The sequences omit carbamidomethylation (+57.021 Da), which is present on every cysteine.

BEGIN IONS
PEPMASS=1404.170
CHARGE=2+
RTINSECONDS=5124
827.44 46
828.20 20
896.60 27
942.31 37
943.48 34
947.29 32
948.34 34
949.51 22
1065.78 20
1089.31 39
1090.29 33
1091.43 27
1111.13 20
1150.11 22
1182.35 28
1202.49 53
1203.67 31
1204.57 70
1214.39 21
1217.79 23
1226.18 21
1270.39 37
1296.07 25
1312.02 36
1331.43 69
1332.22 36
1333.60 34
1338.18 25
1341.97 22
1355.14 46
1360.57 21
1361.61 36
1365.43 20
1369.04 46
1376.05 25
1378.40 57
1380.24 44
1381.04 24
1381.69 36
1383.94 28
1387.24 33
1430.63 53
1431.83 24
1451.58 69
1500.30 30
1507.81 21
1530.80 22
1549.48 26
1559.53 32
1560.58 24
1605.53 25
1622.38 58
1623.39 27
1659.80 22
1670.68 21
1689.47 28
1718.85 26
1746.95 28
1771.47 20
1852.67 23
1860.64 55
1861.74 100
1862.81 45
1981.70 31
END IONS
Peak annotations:
y_7 827.44
y_8 +D 942.31
y_9 +F 1089.31
y_10 +I 1202.49
y_11 +E 1331.43
y_12 +V 1430.63
y_13 +E 1559.53
y_16 +GPF 1860.64
y_19++ +GPD 1065.78
y_21++ +FS 1182.35
y_22++ +S 1226.18
b_10 947.29
b_16 1605.53
b_17 +I 1718.85
y_9 13C 1090.29
y_10 13C 1203.67
y_13 13C 1560.58
Candidates, best first:
  IGVSSFSGPDGPFEVEIFDSTETYVK | 0.90
Modified residues: none
Matched intensity: 29%
Backbone bonds with an ion: 11 of 25
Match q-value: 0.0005

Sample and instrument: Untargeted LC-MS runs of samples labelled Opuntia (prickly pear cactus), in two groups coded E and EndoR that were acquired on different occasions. The digest was prepared with trypsin. Precursors were fragmented using CID. Expect fragment mass errors of up to 0.5 m/z.